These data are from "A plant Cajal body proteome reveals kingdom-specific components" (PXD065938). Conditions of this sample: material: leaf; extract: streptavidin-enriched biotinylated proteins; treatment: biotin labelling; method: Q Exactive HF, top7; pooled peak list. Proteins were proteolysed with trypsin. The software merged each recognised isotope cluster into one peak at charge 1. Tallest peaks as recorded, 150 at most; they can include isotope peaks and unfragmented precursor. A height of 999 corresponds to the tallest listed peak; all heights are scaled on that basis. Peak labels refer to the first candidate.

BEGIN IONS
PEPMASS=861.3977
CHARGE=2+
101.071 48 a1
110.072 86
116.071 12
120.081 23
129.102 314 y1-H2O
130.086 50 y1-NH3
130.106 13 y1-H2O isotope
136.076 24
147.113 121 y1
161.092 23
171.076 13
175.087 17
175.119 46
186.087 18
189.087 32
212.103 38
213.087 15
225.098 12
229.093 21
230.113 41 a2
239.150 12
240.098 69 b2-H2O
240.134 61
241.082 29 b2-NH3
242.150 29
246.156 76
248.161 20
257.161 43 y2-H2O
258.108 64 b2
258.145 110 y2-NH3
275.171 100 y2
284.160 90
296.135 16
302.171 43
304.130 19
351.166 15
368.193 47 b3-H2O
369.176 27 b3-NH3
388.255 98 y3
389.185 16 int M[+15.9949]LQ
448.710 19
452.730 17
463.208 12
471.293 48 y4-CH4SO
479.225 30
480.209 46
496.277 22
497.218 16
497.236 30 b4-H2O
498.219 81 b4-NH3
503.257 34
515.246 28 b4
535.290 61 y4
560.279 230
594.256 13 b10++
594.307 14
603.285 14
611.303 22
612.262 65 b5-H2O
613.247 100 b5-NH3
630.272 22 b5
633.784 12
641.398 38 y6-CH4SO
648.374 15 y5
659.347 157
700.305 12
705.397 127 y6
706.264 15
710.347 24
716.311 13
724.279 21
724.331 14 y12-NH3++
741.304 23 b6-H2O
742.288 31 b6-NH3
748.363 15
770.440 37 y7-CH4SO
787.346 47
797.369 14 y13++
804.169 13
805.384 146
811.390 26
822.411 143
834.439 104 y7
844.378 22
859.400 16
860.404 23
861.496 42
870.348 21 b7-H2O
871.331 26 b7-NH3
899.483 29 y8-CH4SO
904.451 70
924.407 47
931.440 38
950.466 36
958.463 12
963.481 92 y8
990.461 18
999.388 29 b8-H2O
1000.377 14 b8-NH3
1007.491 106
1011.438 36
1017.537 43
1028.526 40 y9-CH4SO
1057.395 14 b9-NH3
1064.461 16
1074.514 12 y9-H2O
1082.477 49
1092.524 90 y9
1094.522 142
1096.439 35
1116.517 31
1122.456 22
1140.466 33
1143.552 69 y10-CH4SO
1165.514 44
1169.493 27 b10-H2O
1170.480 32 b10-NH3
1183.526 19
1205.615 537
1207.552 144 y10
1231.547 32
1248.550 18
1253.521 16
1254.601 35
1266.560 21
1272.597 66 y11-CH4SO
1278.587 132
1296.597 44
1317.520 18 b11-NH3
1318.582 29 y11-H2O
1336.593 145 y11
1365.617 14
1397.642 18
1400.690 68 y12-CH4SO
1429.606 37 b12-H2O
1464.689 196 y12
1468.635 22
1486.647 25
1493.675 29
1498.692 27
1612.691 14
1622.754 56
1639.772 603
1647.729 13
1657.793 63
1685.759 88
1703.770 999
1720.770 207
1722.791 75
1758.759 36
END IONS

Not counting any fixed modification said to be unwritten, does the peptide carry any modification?
Yes, namely oxidation on M11.

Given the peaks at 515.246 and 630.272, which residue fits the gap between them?
That is a gap of 115.026, so it matches aspartate (D) (residue mass 115.027).

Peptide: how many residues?
It contains 14 residues.

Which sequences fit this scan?
QEKEDEEEGLM[+15.9949]LQK, probability 0.99

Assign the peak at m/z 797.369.
m/z 797.369 is due to y13++, that is, the last 13 residues (EKEDEEEGLMLQK), charge 2+.